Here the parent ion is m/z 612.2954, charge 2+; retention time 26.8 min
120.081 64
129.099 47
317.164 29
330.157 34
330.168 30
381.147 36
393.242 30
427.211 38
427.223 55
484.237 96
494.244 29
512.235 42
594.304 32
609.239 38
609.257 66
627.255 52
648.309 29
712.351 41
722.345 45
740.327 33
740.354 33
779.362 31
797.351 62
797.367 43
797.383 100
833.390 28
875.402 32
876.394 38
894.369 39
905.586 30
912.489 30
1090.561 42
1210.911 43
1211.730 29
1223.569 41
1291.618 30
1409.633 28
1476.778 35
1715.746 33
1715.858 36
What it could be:
  EGPDLDLGPPVD, probability 99%
PTMs: none; Calculated monoisotopic mass: 1222.5717 Da; Precursor mass error: +3.7 ppm; Backbone bonds with an ion: 6 of 11; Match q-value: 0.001; Protein: RNA-binding protein EWS (EWSR1, Q01844); Residues: 342-353; Species: Homo sapiens; Precursor neutral mass: 1222.576 Da
Ion assignments: y3 at 330.168, y4 at 427.223, y5 at 484.237, y7 at 712.351, b5 at 512.235, b6 at 627.255, b7 at 740.354, b8 at 797.367, b11 at 1090.561, b4-H2O at 381.147, b5-H2O at 494.244, b6-H2O at 609.257, b7-H2O at 722.345, b8-H2O at 779.362, b9-H2O at 876.394, p at 1223.569

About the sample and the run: The sample was taken from Homo sapiens. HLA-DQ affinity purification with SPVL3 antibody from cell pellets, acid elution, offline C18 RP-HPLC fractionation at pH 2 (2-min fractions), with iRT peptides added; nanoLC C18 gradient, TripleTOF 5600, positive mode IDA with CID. The peptides were analyzed without enzymatic digestion. The instrument used was TripleTOF 5600.